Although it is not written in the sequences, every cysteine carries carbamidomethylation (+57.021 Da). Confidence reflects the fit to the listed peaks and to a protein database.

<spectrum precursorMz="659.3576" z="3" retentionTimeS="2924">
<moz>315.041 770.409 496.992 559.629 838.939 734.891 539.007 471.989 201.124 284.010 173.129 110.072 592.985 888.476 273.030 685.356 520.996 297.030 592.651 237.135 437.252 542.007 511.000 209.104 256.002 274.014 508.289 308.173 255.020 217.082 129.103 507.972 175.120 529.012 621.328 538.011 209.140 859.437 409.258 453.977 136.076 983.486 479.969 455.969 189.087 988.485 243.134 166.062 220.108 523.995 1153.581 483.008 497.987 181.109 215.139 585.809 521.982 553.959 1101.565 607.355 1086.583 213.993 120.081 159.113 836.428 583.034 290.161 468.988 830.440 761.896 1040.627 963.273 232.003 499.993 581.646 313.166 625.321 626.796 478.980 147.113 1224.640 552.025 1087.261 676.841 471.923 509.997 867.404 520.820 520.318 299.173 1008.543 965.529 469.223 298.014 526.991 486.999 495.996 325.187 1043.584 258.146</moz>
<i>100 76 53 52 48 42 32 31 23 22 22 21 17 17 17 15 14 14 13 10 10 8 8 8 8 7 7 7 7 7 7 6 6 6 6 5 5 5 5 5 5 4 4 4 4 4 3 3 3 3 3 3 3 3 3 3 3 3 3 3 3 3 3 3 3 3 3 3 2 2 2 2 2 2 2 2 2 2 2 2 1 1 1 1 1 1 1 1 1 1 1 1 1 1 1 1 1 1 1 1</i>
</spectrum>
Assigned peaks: 110.072 is Imm-H | 120.081 is Imm-F | 136.076 is Imm-Y | 173.129 is a2 | 175.120 is y1 | 201.124 is b2 | 299.173 is int AVQ | 308.173 is int VHA | 313.166 is y4^2 | 409.258 is a4 | 437.252 is b4 | 469.223 is y3 | 508.289 is b5 | 559.629 is y14^3 | 585.809 is y9^2 | 592.651 is y15^3 | 592.985 is y15^3 isotope | 607.355 is b6 | 621.328 is y10^2 | 625.321 is y4 | 676.841 is y11-NH3^2 | 685.356 is y11^2 | 734.891 is y12^2 | 761.896 is y13-NH3^2 | 770.409 is y13^2 | 838.939 is y14^2 | 888.476 is y15^2 | 983.486 is y7-NH3 | 1153.581 is y9-NH3
Top hit: SIVHAVQAGIFVERMYR
Est. probability: 0.70
Other candidates: SIVHAVQAGIFVERM(+15.99)FR (prob. 0.30)

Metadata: The sample analysed here came from Homo sapiens. The protein sample was treated with trypsin for digestion. Precursor fragmentation: HCD.